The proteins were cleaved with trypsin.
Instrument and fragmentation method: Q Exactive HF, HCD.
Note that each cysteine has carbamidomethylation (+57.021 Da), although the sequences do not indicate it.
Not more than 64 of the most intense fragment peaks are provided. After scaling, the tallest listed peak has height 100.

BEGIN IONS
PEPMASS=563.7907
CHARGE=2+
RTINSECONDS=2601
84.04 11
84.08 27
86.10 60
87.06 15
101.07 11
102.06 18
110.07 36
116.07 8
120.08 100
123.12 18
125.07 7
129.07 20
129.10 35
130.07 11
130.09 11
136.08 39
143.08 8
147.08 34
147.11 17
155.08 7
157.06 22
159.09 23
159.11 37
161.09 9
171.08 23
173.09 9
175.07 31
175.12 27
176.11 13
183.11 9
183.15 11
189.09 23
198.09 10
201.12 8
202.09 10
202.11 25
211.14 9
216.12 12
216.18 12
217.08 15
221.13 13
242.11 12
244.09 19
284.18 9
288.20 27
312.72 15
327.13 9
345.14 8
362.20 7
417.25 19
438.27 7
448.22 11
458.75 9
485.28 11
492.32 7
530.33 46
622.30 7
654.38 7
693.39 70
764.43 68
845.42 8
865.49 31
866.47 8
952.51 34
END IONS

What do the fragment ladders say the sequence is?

With m/z 563.7907 and charge 2+, the precursor has a neutral mass of 1125.567 Da.

y ions read from the C-terminal end; the starting point is water plus a proton (19.018):
y1 175.12: +156.10 = R
y2 288.20: +113.08 = L/I
y3 417.25: +129.05 = E
y4 530.33: +113.08 = L/I
y5 693.39: +163.06 = Y
y6 764.43: +71.04 = A
y7 865.49: +101.06 = T
y8 952.51: +87.02 = S
The gap from the last y ion to the whole peptide (MH+) is 174.06, which corresponds to a mass that would fit S + S

Partial sequence: <gap 174.06>STAYLELR. L = Leu or Ile.

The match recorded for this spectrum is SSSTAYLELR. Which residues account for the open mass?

174.06 Da is SS, whose residues add up to 174.064.
Whole peptide: calculated 1125.567 Da, measured 1125.567.

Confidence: very strong, 99%
Fragment matches: Imm-E-H2O (84.04), Imm-L/I (86.10), Imm-E (102.06), Imm-Y (136.08), a2 (147.08), internal TA-H2O (155.08), b2-H2O (157.06), internal ST-CO (161.09), internal ST-H2O (171.08), internal TA (173.09), b2 (175.07), y1 (175.12), internal ST (189.09), b3-H2O (244.09), y2 (288.20), b4-H2O (345.14), y3 (417.25), y4 (530.33), y5 (693.39), y6 (764.43), y7 (865.49), y8 (952.51)